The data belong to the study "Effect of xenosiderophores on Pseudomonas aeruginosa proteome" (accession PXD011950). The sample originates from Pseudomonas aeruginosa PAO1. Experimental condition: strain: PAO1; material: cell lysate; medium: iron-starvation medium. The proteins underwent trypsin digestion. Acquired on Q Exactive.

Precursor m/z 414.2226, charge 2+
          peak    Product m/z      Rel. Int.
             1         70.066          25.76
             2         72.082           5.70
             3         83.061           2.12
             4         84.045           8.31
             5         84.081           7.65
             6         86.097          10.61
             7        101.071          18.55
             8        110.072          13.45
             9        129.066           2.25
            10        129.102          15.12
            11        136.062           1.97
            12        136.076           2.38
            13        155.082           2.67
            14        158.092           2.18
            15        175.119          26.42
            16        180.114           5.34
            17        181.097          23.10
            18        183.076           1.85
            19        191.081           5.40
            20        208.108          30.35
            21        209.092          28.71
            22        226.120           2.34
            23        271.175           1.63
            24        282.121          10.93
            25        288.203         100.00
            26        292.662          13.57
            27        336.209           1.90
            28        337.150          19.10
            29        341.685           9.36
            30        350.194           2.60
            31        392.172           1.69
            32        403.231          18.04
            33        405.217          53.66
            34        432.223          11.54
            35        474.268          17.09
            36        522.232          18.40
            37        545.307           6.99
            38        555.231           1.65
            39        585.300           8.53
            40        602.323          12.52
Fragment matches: 288.203 (y2+) | 405.217 (p-H2O++) | 208.108 (b2-H2O+) | 209.092 (b2-NH3+) | 175.119 (y1+) | 70.066 (P immonium) | 337.150 (b3-NH3+) | 101.071 (a1+) | 522.232 (b5-H2O+) | 403.231 (y3+) | 474.268 (y4+) | 292.662 (y5-H2O++) | 602.323 (y5+) | 86.097 (L/I immonium) | 585.300 (y5-NH3+) | 84.045 (Q-NH3 immonium) | 350.194 (y6++) | 226.120 (b2+) | 158.092 (y1-NH3+) | 271.175 (y2-NH3+)
First choice: QPQADLR
Match probability: 99%
Modified residues: none; Calculated mass: 826.4297 Da; Mass error: +1.1 ppm; Matched intensity: 76%; Bonds covered: 6 of 6; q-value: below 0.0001; From protein: Pyochelin synthetase PchF (pchF, Q9HWG4); Position in protein: 1395-1401; Organism: Pseudomonas aeruginosa; Measured neutral mass: 826.431 Da